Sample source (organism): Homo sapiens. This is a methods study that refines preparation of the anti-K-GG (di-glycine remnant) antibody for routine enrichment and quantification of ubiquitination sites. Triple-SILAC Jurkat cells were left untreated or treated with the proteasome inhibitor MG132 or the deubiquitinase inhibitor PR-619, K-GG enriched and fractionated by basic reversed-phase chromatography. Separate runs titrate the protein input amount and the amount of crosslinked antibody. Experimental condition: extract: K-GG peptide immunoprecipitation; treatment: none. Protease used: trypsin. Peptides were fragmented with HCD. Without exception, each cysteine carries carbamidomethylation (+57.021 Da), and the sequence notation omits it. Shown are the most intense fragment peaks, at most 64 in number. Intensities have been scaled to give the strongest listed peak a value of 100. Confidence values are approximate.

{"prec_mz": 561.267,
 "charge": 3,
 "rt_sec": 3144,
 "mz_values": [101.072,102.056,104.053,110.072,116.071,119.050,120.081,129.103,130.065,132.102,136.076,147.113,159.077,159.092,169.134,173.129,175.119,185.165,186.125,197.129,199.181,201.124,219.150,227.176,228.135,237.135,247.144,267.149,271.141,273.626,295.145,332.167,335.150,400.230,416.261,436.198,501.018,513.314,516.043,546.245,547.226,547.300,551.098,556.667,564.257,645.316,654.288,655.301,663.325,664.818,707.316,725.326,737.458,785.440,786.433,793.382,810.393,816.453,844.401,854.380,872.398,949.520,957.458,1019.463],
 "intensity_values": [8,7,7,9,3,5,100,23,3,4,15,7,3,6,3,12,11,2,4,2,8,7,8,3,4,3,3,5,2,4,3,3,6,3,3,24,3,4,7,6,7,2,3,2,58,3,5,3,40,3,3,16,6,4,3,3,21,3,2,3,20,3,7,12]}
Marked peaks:
* 101.072 = imm. Q
* 104.053 = imm. M
* 120.081 = imm. F
* 136.076 = imm. Y
* 175.119 = y1+
* 186.125 = b2+
* 219.150 = internal FV-CO
* 228.135 = internal VQ
* 247.144 = internal FV
* 267.149 = internal FF-CO
* 273.626 = y4-H2O++
* 295.145 = internal FF
* 332.167 = y5++
* 335.150 = y2+
* 436.198 = y3+
* 546.245 = y4-H2O+
* 547.226 = y4-NH3+
* 564.257 = y4+
* 645.316 = y5-H2O+
* 654.288 = b6+
* 663.325 = y5+
* 707.316 = b7-H2O+
* 725.326 = b7+
* 810.393 = y6+
* 844.401 = a8+
* 854.380 = b8-H2O+
* 872.398 = b8+
* 957.458 = y7+
* 1019.463 = b9+
Likeliest peptide: GKMSSYAFFVQTCR
Reliability: 75%
Other contenders: GKM[+15.9949]SAYAFFVQTCR, 10%
More than one peptide fits the precursor and some of the fragments.
Neutral mass: 1680.779 Da